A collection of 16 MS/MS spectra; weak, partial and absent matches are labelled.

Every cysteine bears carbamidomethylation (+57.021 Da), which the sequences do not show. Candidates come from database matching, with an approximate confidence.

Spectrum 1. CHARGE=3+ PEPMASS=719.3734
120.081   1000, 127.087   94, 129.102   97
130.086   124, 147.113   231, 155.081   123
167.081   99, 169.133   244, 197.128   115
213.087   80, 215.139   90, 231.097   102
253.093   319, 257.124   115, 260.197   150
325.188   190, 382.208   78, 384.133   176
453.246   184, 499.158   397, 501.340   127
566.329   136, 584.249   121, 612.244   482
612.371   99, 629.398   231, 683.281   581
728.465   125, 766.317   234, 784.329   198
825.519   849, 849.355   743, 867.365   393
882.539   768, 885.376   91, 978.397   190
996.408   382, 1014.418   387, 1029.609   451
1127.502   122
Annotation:
ion	m/z
y1	147.11
y2	260.20
y4	501.34
y5	629.40
y6	728.47
y7	825.52
y8	882.54
y9	1029.61
b2	253.09
b3	384.13
b4	499.16
b5	612.24
b6	683.28
b7	784.33
b8	885.38
b9	1014.42
b10	1127.50
y1-H2O	129.10
y1-NH3	130.09
y5-NH3	612.37
b7-H2O	766.32
b8-H2O	867.37
b9-H2O	996.41
a5	584.25
internal-GP-CO	127.09
internal-GP	155.08
internal-PV-CO	169.13
internal-PV	197.13
internal-TE-H2O	213.09
internal-TE	231.10
internal-QQ	257.12
internal-PVQ	325.19
internal-GPVQ	382.21
internal-PVQQ	453.25
internal-PVQQI	566.33
imm. F	120.08
Best candidate: DHMDIATTEIFGPVQQILK
Chance of being right: 99%
Mods: none
Bonds covered: 16 of 18

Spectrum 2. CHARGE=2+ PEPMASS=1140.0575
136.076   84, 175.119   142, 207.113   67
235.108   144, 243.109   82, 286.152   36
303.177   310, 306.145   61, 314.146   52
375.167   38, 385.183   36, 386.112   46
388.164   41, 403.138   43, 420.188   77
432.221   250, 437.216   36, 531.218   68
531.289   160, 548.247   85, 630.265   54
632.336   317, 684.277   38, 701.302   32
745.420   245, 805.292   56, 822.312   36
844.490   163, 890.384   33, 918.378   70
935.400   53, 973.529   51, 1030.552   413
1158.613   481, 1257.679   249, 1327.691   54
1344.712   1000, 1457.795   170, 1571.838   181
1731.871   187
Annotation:
ion	m/z
y1	175.12
y2	303.18
y3	432.22
y4	531.29
y5	632.34
y6	745.42
y7	844.49
y8	973.53
y9	1030.55
y10	1158.61
y11	1257.68
y12	1344.71
y13	1457.80
y14	1571.84
y15	1731.87
b2	235.11
b3	306.15
b4	420.19
b5	548.25
b8	935.40
y2-NH3	286.15
y12-NH3	1327.69
b5-NH3	531.22
b7-NH3	805.29
b8-NH3	918.38
a2	207.11
internal-NQ	243.11
internal-ANQ	314.15
internal-AANQ	385.18
internal-CNI	388.16
internal-NQC	403.14
imm. Y	136.08
Best candidate: YAANQCNISVQGEVLTVEQR
Chance of being right: 99%
Mods: only the fixed ones
Bonds covered: 18 of 19

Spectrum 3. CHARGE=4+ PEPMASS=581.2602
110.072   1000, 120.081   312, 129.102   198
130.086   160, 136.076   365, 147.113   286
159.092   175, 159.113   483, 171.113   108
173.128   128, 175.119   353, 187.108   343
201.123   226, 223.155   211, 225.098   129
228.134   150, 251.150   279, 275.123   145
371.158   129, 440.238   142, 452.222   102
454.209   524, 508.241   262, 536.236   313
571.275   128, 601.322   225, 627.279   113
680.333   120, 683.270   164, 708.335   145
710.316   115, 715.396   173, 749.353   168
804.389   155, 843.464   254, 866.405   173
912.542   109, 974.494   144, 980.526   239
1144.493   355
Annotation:
ion	m/z
y1	175.12
y4	440.24
y5	571.28
y6	708.34
y8	866.41
y10	1144.49
b2	228.13
imm. H	110.07
imm. Y	136.08
imm. W	159.09
Best candidate: INWYSCGPTVYDASHMGHAR
Chance of being right: 90%
Mods: only the fixed ones
Bonds covered: 7 of 19

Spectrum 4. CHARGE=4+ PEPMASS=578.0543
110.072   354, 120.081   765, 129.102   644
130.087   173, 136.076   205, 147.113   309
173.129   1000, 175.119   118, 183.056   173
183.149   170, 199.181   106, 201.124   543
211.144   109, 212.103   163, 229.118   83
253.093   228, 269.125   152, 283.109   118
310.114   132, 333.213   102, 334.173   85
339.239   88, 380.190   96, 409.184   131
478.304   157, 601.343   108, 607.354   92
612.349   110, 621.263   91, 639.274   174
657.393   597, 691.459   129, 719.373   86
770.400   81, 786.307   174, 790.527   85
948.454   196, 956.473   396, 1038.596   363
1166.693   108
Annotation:
ion	m/z
y1	147.11
y3	333.21
y6	657.39
y10	1038.60
y11	1166.69
b2	253.09
b3	310.11
b4	409.18
b6	639.27
b7	786.31
y1-H2O	129.10
y1-NH3	130.09
b6-H2O	621.26
precursor^3+	770.40
internal-VT-CO	173.13
internal-PL-CO	183.15
internal-VT	201.12
internal-PL	211.14
internal-PN	212.10
internal-PGN	269.13
internal-PLK	339.24
internal-PLKPGN	607.35
imm. H	110.07
imm. F	120.08
Best candidate: DHGVTEM(ox)FPLKPGNLPNISVK
Chance of being right: 99%
Mods: oxidation on M7
Bonds covered: 10 of 20

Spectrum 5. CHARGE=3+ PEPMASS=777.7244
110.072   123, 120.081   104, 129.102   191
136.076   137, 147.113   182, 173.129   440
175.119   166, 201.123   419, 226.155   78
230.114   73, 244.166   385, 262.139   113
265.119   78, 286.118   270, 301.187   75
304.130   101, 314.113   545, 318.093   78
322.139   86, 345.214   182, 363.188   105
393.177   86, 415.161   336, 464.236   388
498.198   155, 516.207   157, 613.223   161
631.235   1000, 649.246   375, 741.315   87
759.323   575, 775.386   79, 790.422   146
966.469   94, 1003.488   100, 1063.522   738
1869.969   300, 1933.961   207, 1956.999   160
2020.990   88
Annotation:
ion	m/z
y1	147.11
y2	244.17
y3	345.21
y9	1003.49
b2	201.12
y1-H2O	129.10
y2-H2O	226.16
a2	173.13
Best candidate: LSDDSVEILNNKDDSEIVTPK
Chance of being right: 90%
Mods: none
Bonds covered: 5 of 20

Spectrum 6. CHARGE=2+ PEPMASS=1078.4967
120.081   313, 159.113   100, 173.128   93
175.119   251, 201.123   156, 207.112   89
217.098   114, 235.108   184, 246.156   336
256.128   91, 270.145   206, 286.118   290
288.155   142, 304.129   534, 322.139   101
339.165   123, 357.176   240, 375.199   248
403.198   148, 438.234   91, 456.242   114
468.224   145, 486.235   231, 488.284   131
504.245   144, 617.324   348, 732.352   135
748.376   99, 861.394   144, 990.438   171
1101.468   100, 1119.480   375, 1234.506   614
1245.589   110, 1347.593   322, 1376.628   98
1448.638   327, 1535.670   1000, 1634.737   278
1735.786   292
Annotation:
ion	m/z
y1	175.12
y2	246.16
y3	375.20
y4	488.28
y5	617.32
y6	732.35
y7	861.39
y8	990.44
y9	1119.48
y10	1234.51
y11	1347.59
y12	1448.64
y13	1535.67
y14	1634.74
y15	1735.79
b2	235.11
b3	322.14
y9-H2O	1101.47
b2-H2O	217.10
b3-H2O	304.13
b4-H2O	403.20
b5-H2O	504.25
a2	207.11
internal-VT-CO	173.13
internal-VT	201.12
internal-SVT-H2O	270.15
internal-SVT	288.16
imm. F	120.08
Best candidate: FSSVTVSTIDEEEDEIEAR
Chance of being right: 99%
Mods: none
Bonds covered: 17 of 18

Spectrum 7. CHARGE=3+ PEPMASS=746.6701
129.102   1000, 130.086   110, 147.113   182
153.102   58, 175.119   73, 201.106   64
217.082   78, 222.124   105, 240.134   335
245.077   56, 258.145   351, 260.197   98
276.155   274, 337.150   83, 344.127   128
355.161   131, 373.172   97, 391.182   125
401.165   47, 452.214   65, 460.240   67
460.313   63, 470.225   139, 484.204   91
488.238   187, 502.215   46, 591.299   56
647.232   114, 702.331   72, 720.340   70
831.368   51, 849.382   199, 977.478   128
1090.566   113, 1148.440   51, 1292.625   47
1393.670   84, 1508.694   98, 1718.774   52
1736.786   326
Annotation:
ion	m/z
y1	147.11
y2	276.16
y3	391.18
y5	591.30
y6	720.34
y7	849.38
y8	977.48
y9	1090.57
y11	1292.63
y12	1393.67
y13	1508.69
y15	1736.79
b2	258.15
b3	373.17
b4	502.22
b10	1148.44
y1-H2O	129.10
y1-NH3	130.09
y6-H2O	702.33
y7-H2O	831.37
y15-H2O	1718.77
b2-H2O	240.13
b3-H2O	355.16
b4-H2O	484.20
internal-DT	217.08
internal-DE	245.08
internal-PMD	344.13
internal-KDEP	470.23
internal-KEET	488.24
internal-PMDTSD	647.23
Best candidate: EKDEPMDTSDIKEETVDEK
Chance of being right: 99%
Mods: none
Bonds covered: 14 of 18

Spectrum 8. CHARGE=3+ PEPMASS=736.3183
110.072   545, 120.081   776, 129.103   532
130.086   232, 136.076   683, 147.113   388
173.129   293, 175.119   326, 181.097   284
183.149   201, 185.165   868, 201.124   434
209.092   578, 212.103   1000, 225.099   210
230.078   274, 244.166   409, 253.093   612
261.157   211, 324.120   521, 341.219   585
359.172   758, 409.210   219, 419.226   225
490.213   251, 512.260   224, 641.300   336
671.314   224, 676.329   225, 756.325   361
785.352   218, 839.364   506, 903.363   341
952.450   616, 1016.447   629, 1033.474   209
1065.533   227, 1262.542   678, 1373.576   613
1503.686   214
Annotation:
ion	m/z
y1	175.12
y4	512.26
y5	641.30
y6	756.33
y7	903.36
y8	1016.45
y7-CH4SO	839.36
y8-CH4SO	952.45
y9-CH4SO	1065.53
b2-H2O	209.09
b3-H2O	324.12
imm. H	110.07
imm. Y	136.08
Best candidate: EPDLDNYCAIIM(ox)DEAHER
Chance of being right: 90%
Mods: oxidation on M12
Bonds covered: 6 of 17

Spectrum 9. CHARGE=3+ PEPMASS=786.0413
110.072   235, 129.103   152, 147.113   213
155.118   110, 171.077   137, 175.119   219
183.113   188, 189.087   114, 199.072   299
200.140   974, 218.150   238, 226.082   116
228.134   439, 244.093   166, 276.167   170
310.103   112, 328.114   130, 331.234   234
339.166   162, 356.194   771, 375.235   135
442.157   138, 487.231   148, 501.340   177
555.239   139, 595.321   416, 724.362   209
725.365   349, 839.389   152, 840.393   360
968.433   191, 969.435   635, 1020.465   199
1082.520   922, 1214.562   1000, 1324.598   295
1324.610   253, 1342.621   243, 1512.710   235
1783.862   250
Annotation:
ion	m/z
y1	147.11
y2	218.15
y3	331.23
y5	501.34
y9	1020.47
y13	1512.71
y16	1783.86
y1-H2O	129.10
y2-H2O	200.14
b2-H2O	199.07
b3-H2O	328.11
b4-H2O	442.16
b5-H2O	555.24
a2	189.09
internal-NQI	356.19
imm. H	110.07
Best candidate: ESENIASLHNQIEDCDGILAK
Chance of being right: 90%
Mods: only the fixed ones
Bonds covered: 7 of 20

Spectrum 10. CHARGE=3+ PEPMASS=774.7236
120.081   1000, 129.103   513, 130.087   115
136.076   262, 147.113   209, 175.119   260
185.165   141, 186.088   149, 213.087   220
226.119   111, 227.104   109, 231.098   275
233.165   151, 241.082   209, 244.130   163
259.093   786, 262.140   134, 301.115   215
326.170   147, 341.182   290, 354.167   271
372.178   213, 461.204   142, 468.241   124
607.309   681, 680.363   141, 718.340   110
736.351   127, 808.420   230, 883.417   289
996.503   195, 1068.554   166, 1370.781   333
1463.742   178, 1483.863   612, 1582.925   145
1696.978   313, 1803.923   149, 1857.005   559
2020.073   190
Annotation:
ion	m/z
y1	147.11
y2	262.14
y5	607.31
y6	736.35
y7	883.42
y8	996.50
y12	1463.74
y15	1803.92
b2	259.09
b3	372.18
y1-H2O	129.10
y1-NH3	130.09
y2-H2O	244.13
y6-H2O	718.34
b2-H2O	241.08
b3-H2O	354.17
a2	231.10
internal-PD	213.09
internal-PE	227.10
internal-PDK	341.18
internal-PTFD	461.20
internal-PDKPEL	680.36
imm. F	120.08
Best candidate: EELFPDKPELQIFEPTFDK
Chance of being right: 99%
Mods: none
Bonds covered: 10 of 18

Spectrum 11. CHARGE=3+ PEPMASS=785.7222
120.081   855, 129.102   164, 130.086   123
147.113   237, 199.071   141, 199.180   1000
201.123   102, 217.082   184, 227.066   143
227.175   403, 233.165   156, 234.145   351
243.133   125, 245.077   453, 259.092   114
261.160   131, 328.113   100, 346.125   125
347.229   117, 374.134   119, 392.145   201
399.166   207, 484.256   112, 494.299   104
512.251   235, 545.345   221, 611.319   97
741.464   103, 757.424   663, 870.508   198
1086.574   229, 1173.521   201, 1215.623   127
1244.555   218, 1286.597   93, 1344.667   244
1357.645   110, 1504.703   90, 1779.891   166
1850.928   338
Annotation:
ion	m/z
y1	147.11
y2	234.15
y3	347.23
y4	494.30
y15	1779.89
y16	1850.93
b2	245.08
b3	392.15
y1-H2O	129.10
y1-NH3	130.09
b2-H2O	227.07
b3-H2O	374.13
a2	217.08
imm. F	120.08
Best candidate: EDFLACDSSEDRPIIIFISK
Chance of being right: 90%
Mods: only the fixed ones
Bonds covered: 8 of 19

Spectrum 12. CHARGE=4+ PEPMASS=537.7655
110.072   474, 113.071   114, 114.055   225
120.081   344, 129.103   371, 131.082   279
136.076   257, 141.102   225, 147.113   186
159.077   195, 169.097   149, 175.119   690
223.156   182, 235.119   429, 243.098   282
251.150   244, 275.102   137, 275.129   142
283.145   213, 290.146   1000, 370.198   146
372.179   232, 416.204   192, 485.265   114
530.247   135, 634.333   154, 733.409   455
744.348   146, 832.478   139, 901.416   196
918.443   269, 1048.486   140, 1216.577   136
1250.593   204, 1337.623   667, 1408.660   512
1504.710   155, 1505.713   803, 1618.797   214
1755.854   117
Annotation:
ion	m/z
y1	175.12
y2	290.15
y7	918.44
y10	1250.59
y11	1337.62
y12	1408.66
y13	1505.71
y14	1618.80
y15	1755.85
b2	159.08
b5	530.25
y7-NH3	901.42
y13-H2O^2+	744.35
a2	131.08
internal-PA-CO	141.10
internal-PA	169.10
internal-HL-CO	223.16
internal-PH	235.12
internal-HL	251.15
internal-PHH	372.18
internal-PHHL	485.27
imm. H	110.07
imm. F	120.08
imm. Y	136.08
Best candidate: ASPHHLPASGFQPYRPDDR
Chance of being right: 99%
Mods: none
Bonds covered: 10 of 18

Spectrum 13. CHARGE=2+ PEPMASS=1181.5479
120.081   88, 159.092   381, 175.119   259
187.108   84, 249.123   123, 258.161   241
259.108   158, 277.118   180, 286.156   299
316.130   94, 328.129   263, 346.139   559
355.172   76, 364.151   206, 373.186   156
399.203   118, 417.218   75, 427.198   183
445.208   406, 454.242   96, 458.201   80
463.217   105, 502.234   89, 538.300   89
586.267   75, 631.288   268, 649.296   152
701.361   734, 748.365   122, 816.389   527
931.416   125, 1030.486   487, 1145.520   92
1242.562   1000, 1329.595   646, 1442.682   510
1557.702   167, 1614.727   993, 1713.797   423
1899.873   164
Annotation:
ion	m/z
y1	175.12
y4	538.30
y5	701.36
y6	816.39
y7	931.42
y8	1030.49
y9	1145.52
y10	1242.56
y11	1329.60
y12	1442.68
y13	1557.70
y14	1614.73
y15	1713.80
y16	1899.87
b2	277.12
b3	364.15
b4	463.22
b5	649.30
b6	748.37
b2-H2O	259.11
b3-H2O	346.14
b4-H2O	445.21
b5-H2O	631.29
a2	249.12
internal-SV	187.11
internal-VW-CO	258.16
internal-VW	286.16
internal-SVW	373.19
internal-WVGD	458.20
imm. F	120.08
imm. W	159.09
Best candidate: EFSVWVGDLSPDVDDYSLYR
Chance of being right: 99%
Mods: none
Bonds covered: 16 of 19

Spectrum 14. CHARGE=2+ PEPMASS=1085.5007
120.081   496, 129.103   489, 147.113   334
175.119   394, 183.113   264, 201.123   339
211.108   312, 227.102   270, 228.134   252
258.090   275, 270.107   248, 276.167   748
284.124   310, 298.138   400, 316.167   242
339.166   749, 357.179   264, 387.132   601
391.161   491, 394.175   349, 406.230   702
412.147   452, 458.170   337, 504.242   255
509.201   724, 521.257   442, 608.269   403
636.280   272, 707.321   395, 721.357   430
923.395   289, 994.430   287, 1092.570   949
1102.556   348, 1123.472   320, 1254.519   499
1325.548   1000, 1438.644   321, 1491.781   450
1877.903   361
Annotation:
ion	m/z
y1	147.11
y4	406.23
y5	521.26
y6	636.28
y7	707.32
y9	923.40
y10	994.43
y11	1123.47
y12	1254.52
y13	1325.55
y14	1438.64
b3	357.18
b4	504.24
y1-H2O	129.10
b2-H2O	211.11
b3-H2O	339.17
a2	201.12
internal-VQ	228.13
internal-IAM	316.17
internal-QFD	391.16
imm. F	120.08
Best candidate: EVQFDLIAMEASEADDTGTK
Chance of being right: 99%
Mods: none
Bonds covered: 13 of 19

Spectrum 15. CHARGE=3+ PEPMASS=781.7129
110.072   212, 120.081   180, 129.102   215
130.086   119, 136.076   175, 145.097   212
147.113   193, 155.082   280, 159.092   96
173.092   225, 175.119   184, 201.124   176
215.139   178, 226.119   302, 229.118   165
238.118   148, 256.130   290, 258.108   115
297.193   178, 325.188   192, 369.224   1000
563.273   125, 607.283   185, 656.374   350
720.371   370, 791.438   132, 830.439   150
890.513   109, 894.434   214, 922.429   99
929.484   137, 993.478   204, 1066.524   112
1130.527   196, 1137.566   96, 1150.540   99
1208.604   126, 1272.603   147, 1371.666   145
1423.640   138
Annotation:
ion	m/z
y1	175.12
y6	720.37
y8	922.43
y10	1130.53
y12	1272.60
y13	1371.67
b2	173.09
y6-CH4SO	656.37
y10-CH4SO	1066.52
y11-CH4SO	1137.57
y12-CH4SO	1208.60
b2-H2O	155.08
b3-H2O	256.13
a2	145.10
internal-DAA	258.11
imm. H	110.07
Best candidate: ATTAEQDAAIVAAHASDPLM(ox)STR
Chance of being right: 90%
Mods: oxidation on M20
Bonds covered: 7 of 22

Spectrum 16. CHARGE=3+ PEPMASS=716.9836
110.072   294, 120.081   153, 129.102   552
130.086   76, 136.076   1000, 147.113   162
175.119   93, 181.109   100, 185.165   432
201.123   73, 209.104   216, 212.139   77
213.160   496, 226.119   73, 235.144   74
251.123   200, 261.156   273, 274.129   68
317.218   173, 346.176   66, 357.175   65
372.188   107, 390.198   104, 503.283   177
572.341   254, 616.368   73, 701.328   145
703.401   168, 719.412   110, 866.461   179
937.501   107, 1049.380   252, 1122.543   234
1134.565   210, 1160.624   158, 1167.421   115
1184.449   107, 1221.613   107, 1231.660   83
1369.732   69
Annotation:
ion	m/z
y1	147.11
y2	261.16
y3	390.20
y4	503.28
y5	616.37
y6	703.40
y7	866.46
y8	937.50
b8	1049.38
y1-H2O	129.10
y1-NH3	130.09
y3-H2O	372.19
a2	251.12
internal-SI	201.12
internal-LEN	357.18
imm. H	110.07
imm. F	120.08
imm. Y	136.08
Best candidate: MFM(ox)EHENNYAYSILENK
Chance of being right: 80%
Close rivals: M(ox)FMEHENNYAYSILENK, 20%
The peaks do not settle the modification site.

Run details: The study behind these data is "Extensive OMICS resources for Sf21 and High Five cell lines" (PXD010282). The study covers Spodoptera frugiperda and Trichoplusia ni. The digest was prepared with trypsin. Fragment m/z values are singly charged equivalents where a charge could be assigned, and as recorded otherwise.